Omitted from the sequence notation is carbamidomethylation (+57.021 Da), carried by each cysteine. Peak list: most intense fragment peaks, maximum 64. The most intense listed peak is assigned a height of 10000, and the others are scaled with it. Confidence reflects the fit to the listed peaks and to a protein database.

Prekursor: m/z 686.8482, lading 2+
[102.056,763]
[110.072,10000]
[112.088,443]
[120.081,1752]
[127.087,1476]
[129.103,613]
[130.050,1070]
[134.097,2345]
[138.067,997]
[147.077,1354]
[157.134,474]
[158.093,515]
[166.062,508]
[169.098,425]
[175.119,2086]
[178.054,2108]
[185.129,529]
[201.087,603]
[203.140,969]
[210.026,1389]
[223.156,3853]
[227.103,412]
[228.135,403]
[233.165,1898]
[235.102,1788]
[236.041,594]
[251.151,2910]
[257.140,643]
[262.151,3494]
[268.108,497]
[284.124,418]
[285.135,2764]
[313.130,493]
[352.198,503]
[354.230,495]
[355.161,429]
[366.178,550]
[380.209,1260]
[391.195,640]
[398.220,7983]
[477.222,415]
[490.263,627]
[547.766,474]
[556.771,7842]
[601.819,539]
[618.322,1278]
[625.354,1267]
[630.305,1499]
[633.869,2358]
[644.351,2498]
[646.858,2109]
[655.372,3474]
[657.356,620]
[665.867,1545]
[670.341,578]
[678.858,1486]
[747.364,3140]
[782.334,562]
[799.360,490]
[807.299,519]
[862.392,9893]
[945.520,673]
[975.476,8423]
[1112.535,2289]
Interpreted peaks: y1 175.119, y2 262.151, y3 391.195, y4 490.263, y5 618.322, y6 747.364, y7 862.392, y8 975.476, y9 1112.535, y9(2+) 556.771, y10(2+) 630.305, b3 398.220, y1-NH3 158.093, b3-H2O 380.209, b9-NH3(2+) 547.766, a2 233.165, HI-CO internal 223.156, QV internal 228.135, HI internal 251.151, FH-CO internal 257.140, FH internal 285.135, HID internal 366.178, E immonium 102.056, H immonium 110.072, R-NH3 immonium 112.088, F immonium 120.081
Possible peptides:
1. IFHIDEQVESR (prob. 99%)
Chemical formula: C60H93N17O20
Precursor error: +2.6 ppm
Share of listed intensity explained: 66%
Bonds covered: 10 of 10
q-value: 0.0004
From protein: Multicopper oxidase (NITINOP_1014, A0A0S4KPR2)
Protein's organism: Candidatus Nitrospira

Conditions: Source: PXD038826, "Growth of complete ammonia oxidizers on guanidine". Source species: Candidatus Nitrospira inopinata. Protein digestion was performed with trypsin. Data were collected with HCD fragmentation on Q Exactive HF.